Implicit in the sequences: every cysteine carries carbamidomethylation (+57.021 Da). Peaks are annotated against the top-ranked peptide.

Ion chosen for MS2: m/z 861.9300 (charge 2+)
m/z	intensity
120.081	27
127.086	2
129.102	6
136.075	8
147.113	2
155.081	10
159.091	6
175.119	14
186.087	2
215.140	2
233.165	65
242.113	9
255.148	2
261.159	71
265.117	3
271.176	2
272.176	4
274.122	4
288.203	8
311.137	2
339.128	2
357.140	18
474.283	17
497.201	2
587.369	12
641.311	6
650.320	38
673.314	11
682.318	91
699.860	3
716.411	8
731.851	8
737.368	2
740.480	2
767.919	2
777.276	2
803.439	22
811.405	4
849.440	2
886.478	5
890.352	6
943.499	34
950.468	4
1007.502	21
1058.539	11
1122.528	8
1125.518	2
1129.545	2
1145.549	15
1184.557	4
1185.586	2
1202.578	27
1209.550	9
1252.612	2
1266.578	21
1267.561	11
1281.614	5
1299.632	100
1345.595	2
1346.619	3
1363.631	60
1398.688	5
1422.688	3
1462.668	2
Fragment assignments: y1 at 175.12, y2 at 288.20, y3 at 474.28, y4 at 587.37, y5 at 716.41, y6 at 803.44, y7 at 950.47, y8 at 1007.50, y9 at 1122.53, y10 at 1209.55, y11 at 1266.58, y12 at 1363.63, y12++ at 682.32, y13++ at 731.85, b2 at 261.16, y2-NH3 at 271.18, y7-CH4SO at 886.48, y8-CH4SO at 943.50, y11-CH4SO at 1202.58, y12-CH4SO at 1299.63, y12-NH3 at 1346.62, y12-CH4SO++ at 650.32, y12-H2O++ at 673.31, b12-CH4SO at 1185.59, a2 at 233.17, PG-CO internal at 127.09, PG internal at 155.08, PGS internal at 242.11, PGSD internal at 357.14, imm F at 120.08, imm W at 159.09
Putative IDs:
#1 LFVPGSDGM[+15.9949]SEIWLR: confident, 99%
Modified residues: oxidation on M9; Formula: C78H119N19O23S; Bonds covered: 13 of 14; Protein's organism: Mytilus edulis; Order taken from the database: L1-F2

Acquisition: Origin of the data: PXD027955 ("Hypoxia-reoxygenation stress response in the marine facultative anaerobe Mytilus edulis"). The sample originates from Mytilus edulis. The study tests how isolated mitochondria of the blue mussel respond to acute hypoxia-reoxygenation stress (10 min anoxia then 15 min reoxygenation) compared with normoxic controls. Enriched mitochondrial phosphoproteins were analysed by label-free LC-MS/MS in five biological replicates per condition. Sample conditions: material: digestive gland mitochondria; extract: phosphoprotein enrichment; treatment: hypoxia-reoxygenation (10 min anoxia, 15 min reoxygenation). Proteins were subjected to digestion with trypsin. Tandem mass spectra were obtained on Q Exactive.